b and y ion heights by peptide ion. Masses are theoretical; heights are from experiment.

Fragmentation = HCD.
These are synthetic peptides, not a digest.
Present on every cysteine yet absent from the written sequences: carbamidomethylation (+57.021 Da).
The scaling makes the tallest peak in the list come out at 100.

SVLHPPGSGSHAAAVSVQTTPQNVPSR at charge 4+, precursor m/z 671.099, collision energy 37
175.1190 : 9 y1;
187.1077 : 9 b2;
262.1510 : 2 y2;
300.1918 : 2 b3;
359.2037 : 29 y3;
399.2169 : 27 y7 2+;
437.2507 : 34 b4;
449.7407 : 2 y8 2+;
458.2722 : 7 y4;
485.9161 : 1 b16 3+;
528.7647 : 11 b11 2+;
534.3035 : 2 b5;
564.2938 : 23 y10 2+;
572.3151 : 21 y5;
599.8018 : 39 b13 2+;
635.3204 : 51 b14 2+;
636.3292 : 12 y19 3+;
684.3470 : 2 y21 3+;
684.8546 : 18 b15 2+;
700.3737 : 14 y6;
728.3706 : 13 b16 2+;
777.9153 : 2 y15 2+;
797.4265 : 100 y7;
841.9341 : 2 b18 2+;
898.4741 : 8 y8;
919.4632 : 5 b10;
942.9818 : 1 b20 2+;
999.5218 : 13 y9;
1056.5221 : 2 b11;
1127.5803 : 4 y10;
1198.5963 : 2 b13;
1269.6334 : 1 b14;
1368.7019 : 1 b15

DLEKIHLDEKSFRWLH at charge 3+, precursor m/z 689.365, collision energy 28
156.0768 : 100 y1;
229.1183 : 13 b2;
358.1609 : 3 b3;
482.7585 : 6 b8 2+;
551.7933 : 19 y8 2+;
599.3399 : 10 b5;
609.3067 : 6 y9 2+;
611.3412 : 10 y4;
665.8488 : 6 y10 2+;
734.3782 : 23 y11 2+;
736.3988 : 6 b6;
758.4097 : 3 y5;
790.9202 : 19 y12 2+;
845.4417 : 16 y6;
854.9677 : 13 y13 2+;
899.4678 : 3 b14 2+;
919.4890 : 13 y14 2+;
956.0098 : 26 b15 2+;
964.5098 : 10 b8;
1102.5792 : 6 y8;
1217.6062 : 3 y9

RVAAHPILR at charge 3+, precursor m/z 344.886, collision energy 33
175.1190 : 39 y1;
249.6736 : 25 y4 2+;
256.1768 : 3 b2;
268.1586 : 4 b5 2+;
288.2030 : 38 y2;
327.2139 : 19 b3;
398.2510 : 100 b4;
401.2871 : 55 y3;
498.3398 : 87 y4;
535.3099 : 25 b5

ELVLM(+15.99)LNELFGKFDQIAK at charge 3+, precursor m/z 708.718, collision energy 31
147.1128 : 16 y1;
218.1499 : 32 y2;
243.1339 : 100 b2;
331.2340 : 7 y3;
342.2024 : 26 b3;
361.1976 : 2 y6 2+;
425.2451 : 3 y7 2+;
453.7558 : 7 y8 2+;
455.2864 : 3 b4;
459.2926 : 16 y4;
527.2900 : 9 y9 2+;
574.3195 : 16 y5;
583.8320 : 9 y10 2+;
602.3218 : 3 b5;
648.3533 : 8 y11 2+;
702.3838 : 2 b12 2+;
705.3748 : 35 y12 2+;
721.3879 : 23 y6;
761.9169 : 83 y13 2+;
829.4488 : 2 b7;
833.4315 : 1 b14 2+;
835.4346 : 91 y14 2+;
849.4828 : 7 y7;
891.9766 : 77 y15 2+;
906.5043 : 33 y8;
941.5108 : 29 y16 2+;
958.4914 : 2 b8;
1053.5728 : 32 y9;
1166.6569 : 11 y10;
1295.6995 : 5 y11;
1409.7423 : 6 y12;
1522.8264 : 3 y13

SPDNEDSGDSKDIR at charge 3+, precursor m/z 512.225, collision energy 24
175.1190 : 2 y1;
185.0921 : 22 b2;
266.1661 : 2 y4 2+;
288.2030 : 100 y2;
300.1190 : 12 b3;
309.6821 : 63 y5 2+;
367.1956 : 2 y6 2+;
395.7063 : 2 y7 2+;
403.2299 : 8 y3;
414.1619 : 4 b4;
439.2223 : 31 y8 2+;
496.7358 : 18 y9 2+;
531.3250 : 2 y4;
543.2045 : 6 b5;
561.2571 : 16 y10 2+;
618.2786 : 26 y11 2+;
618.3569 : 4 y5;
624.2366 : 55 b12 2+;
658.2314 : 10 b6;
675.7921 : 75 y12 2+;
724.3184 : 10 y13 2+;
917.3119 : 10 b9

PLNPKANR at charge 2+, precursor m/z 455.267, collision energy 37
175.1190 : 100 y1;
211.1441 : 30 b2;
289.1619 : 4 y2;
293.1770 : 21 y5 2+;
325.1870 : 17 b3;
350.1985 : 5 y6 2+;
360.1990 : 15 y3;
488.2939 : 12 y4;
585.3467 : 79 y5;
699.3896 : 46 y6;
812.4737 : 19 y7

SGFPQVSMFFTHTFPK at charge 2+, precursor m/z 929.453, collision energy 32
147.1128 : 11 y1;
244.1656 : 79 y2;
292.1292 : 15 b3;
391.2340 : 19 y3;
492.2816 : 14 y4;
517.2405 : 14 b5;
616.3090 : 17 b6;
629.3406 : 18 y5;
730.3882 : 24 y6;
783.8923 : 55 y13 2+;
877.4567 : 28 y7;
981.4499 : 15 b9;
1024.5250 : 41 y8;
1155.5656 : 28 y9;
1242.5975 : 100 y10;
1341.6660 : 67 y11;
1469.7246 : 16 y12;
1566.7773 : 16 y13